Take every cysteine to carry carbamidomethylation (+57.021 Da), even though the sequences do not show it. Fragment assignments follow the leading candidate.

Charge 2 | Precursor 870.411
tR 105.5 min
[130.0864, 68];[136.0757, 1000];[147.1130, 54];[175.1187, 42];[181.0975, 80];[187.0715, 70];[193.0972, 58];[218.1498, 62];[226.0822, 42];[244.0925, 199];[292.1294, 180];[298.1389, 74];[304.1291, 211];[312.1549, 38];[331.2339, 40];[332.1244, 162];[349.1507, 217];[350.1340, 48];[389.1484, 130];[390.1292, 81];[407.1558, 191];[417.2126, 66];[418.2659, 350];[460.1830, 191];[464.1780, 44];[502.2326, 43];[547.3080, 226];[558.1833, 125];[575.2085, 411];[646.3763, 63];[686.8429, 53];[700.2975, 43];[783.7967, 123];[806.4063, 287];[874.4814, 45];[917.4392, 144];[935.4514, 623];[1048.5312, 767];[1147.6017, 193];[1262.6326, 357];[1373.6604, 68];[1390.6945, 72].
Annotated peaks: 136.0757 is Y immonium, 1048.5312 is y9, 935.4514 is y8, 575.2085 is b5-H2O, 1262.6326 is y11, 418.2659 is y4, 806.4063 is y7, 547.3080 is y5, 349.1507 is int(GYQ), 244.0925 is int(QD), 1147.6017 is y10, 460.1830 is b4-H2O, 407.1558 is int(YQD), 292.1294 is int(YQ), 332.1244 is b3-H2O, 917.4392 is y8-H2O, 389.1484 is int(ECV), 1390.6945 is y12, 187.0715 is b2, 1373.6604 is y12-NH3, 130.0864 is y1-NH3, 646.3763 is y6, 218.1498 is y2, 147.1130 is y1, 686.8429 is y12-H2O(2+), 350.1340 is b3, 464.1780 is int(GYQD), 502.2326 is int(VIEC), 331.2339 is y3
Candidate: EGYQDVIECVESLAK 0.99
PTMs: only the fixed ones; Molecular formula: C74H118N18O28S; Matched intensity: 86%; Cleavages seen: 13 of 14; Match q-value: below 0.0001; Taxon: Cajanus cajan; Neutral mass: 1738.807 Da

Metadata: The sample under study is from Cajanus cajan. Sample conditions: material: leaf. The digesting enzyme was trypsin. Spectra from Q Exactive HF.